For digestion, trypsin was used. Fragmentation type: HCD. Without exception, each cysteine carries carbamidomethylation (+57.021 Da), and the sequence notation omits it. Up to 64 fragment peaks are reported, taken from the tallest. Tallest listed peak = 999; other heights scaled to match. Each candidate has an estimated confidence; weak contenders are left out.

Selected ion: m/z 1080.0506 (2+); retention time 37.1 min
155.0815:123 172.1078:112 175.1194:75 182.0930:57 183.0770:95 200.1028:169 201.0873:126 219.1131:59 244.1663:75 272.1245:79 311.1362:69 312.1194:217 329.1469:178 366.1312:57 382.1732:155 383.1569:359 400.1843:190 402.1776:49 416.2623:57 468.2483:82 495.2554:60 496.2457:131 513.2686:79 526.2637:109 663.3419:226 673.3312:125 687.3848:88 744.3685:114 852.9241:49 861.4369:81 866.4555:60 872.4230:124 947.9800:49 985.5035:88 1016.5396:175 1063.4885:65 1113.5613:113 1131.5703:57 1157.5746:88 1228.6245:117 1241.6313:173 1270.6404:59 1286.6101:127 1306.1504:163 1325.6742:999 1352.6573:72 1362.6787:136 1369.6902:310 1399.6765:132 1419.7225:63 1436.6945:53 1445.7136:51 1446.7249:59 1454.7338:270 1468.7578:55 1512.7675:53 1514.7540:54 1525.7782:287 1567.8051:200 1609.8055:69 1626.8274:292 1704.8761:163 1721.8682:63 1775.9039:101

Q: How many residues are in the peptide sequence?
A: 19 residues.

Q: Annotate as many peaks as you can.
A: y1 +R = 175.1194 | y4 +STY = 526.2637 | y5 +F = 673.3312 | y6 +A = 744.3685 | y7 +Q = 872.4230 | y8 +L = 985.5035 | y9 +Q = 1113.5613 | y10 +Q = 1241.6313 | y11 +Q = 1369.6902 | y12 +V = 1468.7578 | y13 +G = 1525.7782 | y14 +T = 1626.8274 | b2 +FA = 219.1131 | y11-NH3 = 1352.6573 | y14-NH3 = 1609.8055 | b4-H2O = 402.1776 | b12-NH3 = 1270.6404

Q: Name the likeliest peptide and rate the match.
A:
1. FANSLTGVQQQLQAFSTYR (0.99)
Probably mixed in: QAEAILSNQEYTLAHLEPPDSLEAAEAGIR (3+, m/z 1079.55): b2 = 200.1028 | b3 = 329.1469 | b4 = 400.1843 | y4 = 416.2623 | b5 = 513.2686 | y10 = 1016.5396 | y11 = 1131.5703 | y12 = 1228.6245 | y13 = 1325.6742 | y15 = 1567.8051 | y17 = 1775.9039